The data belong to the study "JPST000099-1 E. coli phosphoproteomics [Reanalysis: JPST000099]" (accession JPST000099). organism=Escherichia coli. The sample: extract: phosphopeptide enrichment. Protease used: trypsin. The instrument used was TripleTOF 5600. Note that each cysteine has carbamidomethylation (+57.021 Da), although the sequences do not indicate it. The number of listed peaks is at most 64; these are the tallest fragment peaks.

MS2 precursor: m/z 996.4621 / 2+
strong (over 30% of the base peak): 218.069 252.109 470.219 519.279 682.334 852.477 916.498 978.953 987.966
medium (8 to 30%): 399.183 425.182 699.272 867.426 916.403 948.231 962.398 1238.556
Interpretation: NHFASEYIYNAYKDEK (prob. 90%)
Modifications: none
Mass error: +1.8 ppm
Protein match: Bifunctional aldehyde-alcohol dehydrogenase AdhE (adhE, P0A9Q8)
Position in protein: 69-84
Species: Escherichia coli
Measured neutral mass: 1990.910 Da
Residues the ladder does not order: N1-H2, S5-Y9, N10-A11, K13-K16
Fragment annotation: b2 = 252.11 | b3 = 399.18 | b4 = 470.22 | y4 = 519.28 | y5 = 682.33 | y7 = 867.43 | prec-17^2+ = 987.97